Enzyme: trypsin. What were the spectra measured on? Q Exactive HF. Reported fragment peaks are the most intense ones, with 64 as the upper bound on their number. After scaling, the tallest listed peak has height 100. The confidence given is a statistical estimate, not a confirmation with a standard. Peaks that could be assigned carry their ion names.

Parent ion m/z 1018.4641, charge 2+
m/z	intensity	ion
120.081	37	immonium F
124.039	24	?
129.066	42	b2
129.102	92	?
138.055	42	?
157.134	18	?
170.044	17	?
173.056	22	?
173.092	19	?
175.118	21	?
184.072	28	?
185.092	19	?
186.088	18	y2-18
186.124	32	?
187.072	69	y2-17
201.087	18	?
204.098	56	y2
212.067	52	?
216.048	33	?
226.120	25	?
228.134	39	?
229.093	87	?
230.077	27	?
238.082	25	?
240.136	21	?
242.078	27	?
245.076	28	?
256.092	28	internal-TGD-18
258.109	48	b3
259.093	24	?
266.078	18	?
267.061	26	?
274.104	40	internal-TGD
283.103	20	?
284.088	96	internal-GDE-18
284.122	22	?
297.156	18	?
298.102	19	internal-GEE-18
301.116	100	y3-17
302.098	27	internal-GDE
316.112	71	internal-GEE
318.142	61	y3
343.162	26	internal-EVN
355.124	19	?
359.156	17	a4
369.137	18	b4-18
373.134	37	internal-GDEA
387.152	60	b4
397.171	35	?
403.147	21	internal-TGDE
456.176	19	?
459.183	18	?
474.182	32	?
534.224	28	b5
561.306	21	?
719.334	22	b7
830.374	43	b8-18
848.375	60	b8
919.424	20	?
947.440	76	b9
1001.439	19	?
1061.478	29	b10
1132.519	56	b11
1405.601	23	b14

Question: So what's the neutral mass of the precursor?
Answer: By the relation M = (m/z − 1.00728) × 2, M is 2034.914 Da.

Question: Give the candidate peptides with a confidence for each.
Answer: AGEEFGKEVNATGDEAINNA
Chance of being right: 0.99
Other candidates: nothing close

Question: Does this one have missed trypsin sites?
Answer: Missed sites: 1, after K7.